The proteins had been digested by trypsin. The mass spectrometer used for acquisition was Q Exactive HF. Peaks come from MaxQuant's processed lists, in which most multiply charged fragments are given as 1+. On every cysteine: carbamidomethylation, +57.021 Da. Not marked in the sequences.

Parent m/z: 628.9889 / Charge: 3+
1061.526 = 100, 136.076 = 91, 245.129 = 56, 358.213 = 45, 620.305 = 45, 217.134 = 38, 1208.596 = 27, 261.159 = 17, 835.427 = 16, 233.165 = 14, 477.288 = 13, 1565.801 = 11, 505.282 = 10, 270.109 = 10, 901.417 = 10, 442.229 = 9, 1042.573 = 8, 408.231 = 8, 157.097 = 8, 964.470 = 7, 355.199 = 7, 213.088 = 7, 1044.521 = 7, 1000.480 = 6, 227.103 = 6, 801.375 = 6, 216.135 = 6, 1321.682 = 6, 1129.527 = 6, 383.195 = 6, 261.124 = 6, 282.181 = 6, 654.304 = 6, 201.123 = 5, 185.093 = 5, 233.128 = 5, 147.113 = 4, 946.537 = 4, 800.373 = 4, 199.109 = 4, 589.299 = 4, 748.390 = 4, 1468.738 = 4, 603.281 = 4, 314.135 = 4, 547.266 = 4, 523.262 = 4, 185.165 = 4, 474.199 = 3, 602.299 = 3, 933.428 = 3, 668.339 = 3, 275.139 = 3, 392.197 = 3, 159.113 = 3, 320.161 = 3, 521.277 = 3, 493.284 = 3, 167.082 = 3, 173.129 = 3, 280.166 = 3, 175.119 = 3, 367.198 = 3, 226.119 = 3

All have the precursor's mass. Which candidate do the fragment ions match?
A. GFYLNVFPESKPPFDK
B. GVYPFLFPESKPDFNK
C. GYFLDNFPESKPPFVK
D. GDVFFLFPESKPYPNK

Best fit: B

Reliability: 99%
Annotated peaks: y9 = 1061.526; immonium Y = 136.076; int PF = 245.129; int PFL = 358.213; y5 = 620.305; int PF-CO = 217.134; y10 = 1208.596; y2 = 261.159; y7 = 835.427; y13 = 1565.801; int PFLF = 505.282; int PESK = 442.229; y3 = 408.231; b2 = 157.097; y8 = 964.470; int PD = 213.088; int PE = 227.103; int SK = 216.135; y11 = 1321.682; int YP = 261.124; int PD-CO = 185.093; int YP-CO = 233.128; y1 = 147.113; int PE-CO = 199.109; y6 = 748.390; y12 = 1468.738; y5-NH3 = 603.281; int PES = 314.135; int PDFN = 474.199; y5-H2O = 602.299; b3 = 320.161; int YPFL = 521.277